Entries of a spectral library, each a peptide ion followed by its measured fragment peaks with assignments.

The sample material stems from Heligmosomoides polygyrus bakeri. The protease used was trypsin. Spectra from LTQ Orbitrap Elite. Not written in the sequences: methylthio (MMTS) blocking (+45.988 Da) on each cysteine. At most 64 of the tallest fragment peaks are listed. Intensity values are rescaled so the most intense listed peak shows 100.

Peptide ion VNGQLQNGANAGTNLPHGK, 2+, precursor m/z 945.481
186.092 9%
204.121 15%
214.118 12% "b2"
235.119 8% "int(PH)"
271.140 12% "b3"
288.168 16%
300.130 17% "int(NGQ)"
341.193 14% "y3"
382.171 15% "b4-NH3"
389.224 11%
399.199 33% "b4"
420.236 15% "y4-H2O"
438.247 100% "y4"
512.285 24% "b5"
551.336 17% "y5"
640.345 15% "b6"
665.342 21%
754.385 13% "b7"
766.432 11%
823.444 38% "y8"
829.332 36%
838.926 39% "y17²⁺"
894.483 29% "y9"
927.471 47%
936.473 94% "precursor-H2O²⁺"
1008.522 40% "y10"
1079.561 18% "y11"
1136.581 61% "y12"
1250.624 73% "y13"
1361.662 30% "y14-NH3"
1378.680 52% "y14"
1491.762 28% "y15"
Chance of being right: 0.99

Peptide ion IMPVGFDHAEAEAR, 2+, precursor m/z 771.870
110.070 5% "H immonium"
120.080 4% "F immonium"
130.083 1%
136.075 3%
147.112 3%
159.091 1%
169.133 9% "int(PV-CO)"
171.111 1%
175.119 3% "y1"
197.128 4% "int(PV)"
200.139 1%
209.139 1%
217.136 12% "a2"
223.155 2%
228.134 2%
235.120 1%
237.134 1%
246.160 5%
248.160 1%
251.119 3%
254.149 3% "int(PVG)"
256.165 1%
263.145 1%
342.182 1% "b3"
352.198 4%
516.246 3% "int(PVGFD)"
551.749 11% "y10²⁺"
601.284 5% "y11²⁺"
640.801 4% "y12-H2O²⁺"
649.810 100% "y12²⁺"
699.388 3%
715.330 16% "y13²⁺"
783.375 8% "y7"
815.430 3%
897.436 3% "b8"
898.404 5% "y8"
928.511 3%
970.973 3%
1041.599 2%
1045.470 3% "y9"
1053.460 2%
1080.516 2%
1102.490 14% "y10"
1201.558 4% "y11"
1298.610 16% "y12"
Chance of being right: 0.99

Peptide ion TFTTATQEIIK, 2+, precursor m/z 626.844
110.070 1%
120.080 15% "F immonium"
130.082 4%
136.075 1%
147.112 7% "y1"
159.082 3%
173.103 2%
177.100 2%
185.096 5%
199.148 1%
203.105 4%
207.113 3%
221.128 100% "a2"
231.112 1% "b2-H2O"
249.123 34% "b2"
256.129 2%
258.113 1%
260.195 6% "y2"
288.141 2%
304.164 2%
306.143 1%
332.161 4% "b3-H2O"
350.171 6% "b3"
357.180 1%
359.156 2% "int(TQE)"
373.279 4% "y3"
405.213 1%
414.267 8%
430.193 2% "int(ATQE)"
433.209 4% "b4-H2O"
443.253 3% "y8-H2O²⁺"
471.761 4%
484.774 6%
486.231 2%
493.780 4% "y9-H2O²⁺"
502.315 4% "y4"
504.241 2% "b5-H2O"
531.240 2%
538.273 1%
543.279 2%
546.297 3%
558.308 2%
567.314 6% "y10-H2O²⁺"
608.834 5%
614.285 2%
617.838 10% "precursor-H2O²⁺"
630.379 4% "y5"
632.285 3%
644.326 2%
709.352 1%
727.361 2%
731.430 15% "y6"
745.374 3%
773.434 3%
784.460 1% "y7-H2O"
802.467 21% "y7"
862.387 2% "b8-H2O"
885.503 2% "y8-H2O"
888.462 3%
903.515 23% "y8"
945.482 9%
986.553 4% "y9-H2O"
1004.562 48% "y9"
1092.554 2%
Chance of being right: 0.99

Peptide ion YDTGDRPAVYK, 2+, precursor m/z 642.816
110.070 2%
120.069 5%
130.085 18% "y1-NH3"
136.075 74% "Y immonium"
147.112 50% "y1"
159.082 6%
173.113 3%
175.118 2%
205.065 3%
233.112 11%
242.137 3%
251.100 19% "a2"
279.098 31% "b2"
292.160 10%
306.112 21%
310.176 71% "y2"
332.192 11%
380.145 4% "b3"
391.198 4%
409.245 5% "y3"
419.189 5%
430.238 2%
438.697 7% "b8²⁺"
461.236 9%
474.234 8%
479.218 4%
488.232 7% "b9²⁺"
503.770 100% "y9²⁺"
552.215 7%
555.764 6%
561.285 19% "y10²⁺"
574.322 8%
577.337 6% "y5"
610.322 16%
633.810 35% "precursor-H2O²⁺"
685.357 4%
697.363 10%
702.380 11%
708.295 9% "b6"
733.439 11% "y6"
812.390 4%
832.428 3%
860.429 8%
865.443 35%
876.387 16% "b8"
888.450 4%
905.485 15% "y8"
947.460 25% "a9"
975.454 88% "b9"
978.534 16%
1006.533 32% "y9"
1110.525 13% "a10"
1121.559 20% "y10"
1138.517 44% "b10"
1156.528 7%
Chance of being right: 0.99